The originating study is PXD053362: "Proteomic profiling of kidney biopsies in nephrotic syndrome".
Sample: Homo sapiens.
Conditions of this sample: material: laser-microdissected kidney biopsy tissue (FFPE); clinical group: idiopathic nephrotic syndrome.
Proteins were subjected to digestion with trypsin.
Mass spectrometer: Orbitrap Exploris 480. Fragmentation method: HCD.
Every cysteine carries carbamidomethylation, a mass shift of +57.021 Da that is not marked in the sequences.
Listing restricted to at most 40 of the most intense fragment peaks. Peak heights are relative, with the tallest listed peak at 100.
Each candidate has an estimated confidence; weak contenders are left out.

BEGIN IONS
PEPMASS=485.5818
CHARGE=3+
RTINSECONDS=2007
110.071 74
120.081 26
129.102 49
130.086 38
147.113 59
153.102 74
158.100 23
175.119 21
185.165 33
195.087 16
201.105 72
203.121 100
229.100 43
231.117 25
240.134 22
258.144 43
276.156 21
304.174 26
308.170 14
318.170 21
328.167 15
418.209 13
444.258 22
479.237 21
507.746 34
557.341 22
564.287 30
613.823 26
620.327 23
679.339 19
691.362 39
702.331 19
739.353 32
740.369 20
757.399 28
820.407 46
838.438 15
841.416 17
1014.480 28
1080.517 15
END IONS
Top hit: PMVLGHEASGTVEK
Confidence in the match: 0.99
Monoisotopic mass: 1453.7235 Da
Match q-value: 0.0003
Protein match: Sorbitol dehydrogenase (SORD, Q00796)
Residues: 65-78
Organism: Homo sapiens
Neutral mass: 1453.724 Da
Order taken from the database: S9-T11
Assignments: 110.071 (Imm-H); 129.102 (y1-H2O); 130.086 (y1-NH3); 147.113 (y1); 195.087 (internal GH); 201.105 (a2); 203.121 (internal MV-CO); 229.100 (b2); 231.117 (internal MV); 258.144 (y2-H2O); 276.156 (y2); 308.170 (internal LGH); 318.170 (b6++); 328.167 (b3); 418.209 (b8++); 479.237 (y9++); 507.746 (y10++); 564.287 (y11++); 613.823 (y12++); 620.327 (y6); 679.339 (y13++); 691.362 (y7); 820.407 (y8); 1014.480 (y10); 1080.517 (b11)